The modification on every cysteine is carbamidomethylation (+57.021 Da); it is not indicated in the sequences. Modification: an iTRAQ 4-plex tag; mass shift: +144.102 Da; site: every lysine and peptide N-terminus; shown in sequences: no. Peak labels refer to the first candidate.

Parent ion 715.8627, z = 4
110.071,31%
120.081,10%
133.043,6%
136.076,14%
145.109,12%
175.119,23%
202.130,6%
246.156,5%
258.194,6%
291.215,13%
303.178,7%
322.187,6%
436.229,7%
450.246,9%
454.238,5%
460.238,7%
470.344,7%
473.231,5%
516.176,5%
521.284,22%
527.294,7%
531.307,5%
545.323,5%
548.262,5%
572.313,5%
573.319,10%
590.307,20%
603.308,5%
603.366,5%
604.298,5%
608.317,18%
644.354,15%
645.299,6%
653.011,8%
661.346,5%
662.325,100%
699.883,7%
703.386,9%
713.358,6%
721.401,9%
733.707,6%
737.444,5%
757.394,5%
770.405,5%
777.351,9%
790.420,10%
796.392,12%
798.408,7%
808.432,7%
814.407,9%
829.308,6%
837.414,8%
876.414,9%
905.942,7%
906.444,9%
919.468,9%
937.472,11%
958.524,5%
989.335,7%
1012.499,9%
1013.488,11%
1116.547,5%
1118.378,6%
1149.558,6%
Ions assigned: 662.33 [y5], 110.07 [immonium H], 175.12 [y1], 521.28 [b4], 590.31 [b5-H2O], 608.32 [b5], 145.11 [cleaved tag], 1013.49 [y8], 937.47 [b8], 120.08 [immonium F], 790.42 [b7-H2O], 450.25 [b3], 721.40 [b6], 876.41 [y7], 777.35 [y6], 703.39 [b6-H2O], 919.47 [b8-H2O], 906.44 [y13++ M+1], 837.41 [y12++], 808.43 [b7], 436.23 [y3], 905.94 [y13++], 303.18 [b2], 699.88 [y10++], 202.13 [b1], 645.30 [y5-NH3], 322.19 [y2], 733.71 [b17+++], 133.04 [immonium C(cam)], 604.30 [y13+++], 757.39 [y11++], 548.26 [int(CDK)], 661.35 [int(CDKL)]
Call: GTFASLSELHCDKLHVDPENFR (prob. 99%)
Modified residues: only the fixed ones | Formula: C120[13C]6H194N34[15N]2O38S | Monoisotopic mass: 2859.4217 Da | Precursor error: -0.0 ppm | Share of listed intensity explained: 66% | Bonds covered: 19 of 21 | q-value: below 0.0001

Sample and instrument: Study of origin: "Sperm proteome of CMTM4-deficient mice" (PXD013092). Organism of origin: Mus musculus. Cmtm4 knockout mice made by CRISPR-Cas9 show male infertility. Sperm proteins from pooled knockout and wild-type mice were compared by iTRAQ-labelled quantitative proteomics. Sample conditions: material: sperm; itraq mix: Cmtm4 knockout and wild type. Digestion enzyme: trypsin. The measurements were made on Q Exactive.